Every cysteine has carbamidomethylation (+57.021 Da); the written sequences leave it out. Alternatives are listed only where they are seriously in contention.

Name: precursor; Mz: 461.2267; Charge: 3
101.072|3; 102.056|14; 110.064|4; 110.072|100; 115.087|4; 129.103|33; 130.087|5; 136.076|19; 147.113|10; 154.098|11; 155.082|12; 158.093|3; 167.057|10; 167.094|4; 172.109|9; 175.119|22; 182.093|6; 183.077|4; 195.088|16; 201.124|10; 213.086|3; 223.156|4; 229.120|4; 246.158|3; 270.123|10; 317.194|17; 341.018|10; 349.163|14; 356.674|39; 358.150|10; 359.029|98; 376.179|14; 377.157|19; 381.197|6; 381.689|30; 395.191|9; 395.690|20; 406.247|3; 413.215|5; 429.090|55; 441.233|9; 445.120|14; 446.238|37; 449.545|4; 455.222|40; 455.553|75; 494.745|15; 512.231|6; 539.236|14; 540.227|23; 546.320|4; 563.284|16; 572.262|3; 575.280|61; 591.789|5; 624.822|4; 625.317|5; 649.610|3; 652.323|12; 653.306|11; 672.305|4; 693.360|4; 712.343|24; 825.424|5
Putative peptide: QAGHYLHEEAAR (confident, 99%)
Precursor mass error: +3.5 ppm
Matched intensity: 61%
Source protein: Calcineurin-binding protein cabin-1 (CABIN1, Q9Y6J0)
Protein positions: 1232-1243
Organism: Homo sapiens
Measured neutral mass: 1380.658 Da
Annotation: y(1) (175.119), y(2) (246.158), y(3) (317.194), y(4) (446.238), y(5) (575.280), y(6) (712.343), y(6)++ (356.674), y(7) (825.424), y(7)++ (413.215), y(8)++ (494.745), y(10)++ (591.789), y(1)-NH3 (158.093), b(2)-H2O (182.093), b(2)-NH3 (183.077), b(4)-NH3 (377.157), b(5)-H2O (539.236), b(5)-NH3 (540.227), b(5)-H2O++ (270.123), b(6)-H2O (652.323), b(6)-NH3 (653.306), b(7)-H2O++ (395.191), b(7)-NH3++ (395.690), a(1) (101.072), a(2) (172.109), parent-H2O+++ (455.222), parent-NH3+++ (455.553), int. GH-CO (167.094), int. GH (195.088), int. GHY (358.150), Imm-E (102.056), Imm-H (110.072), Imm-Y (136.076)

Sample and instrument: Sample organism: Homo sapiens. Sample conditions: treatment: SP1 motif DNA; method: label-free; reduction/alkylation: TCEP and MMTS. Digestion was done with trypsin. The fragments were produced by HCD.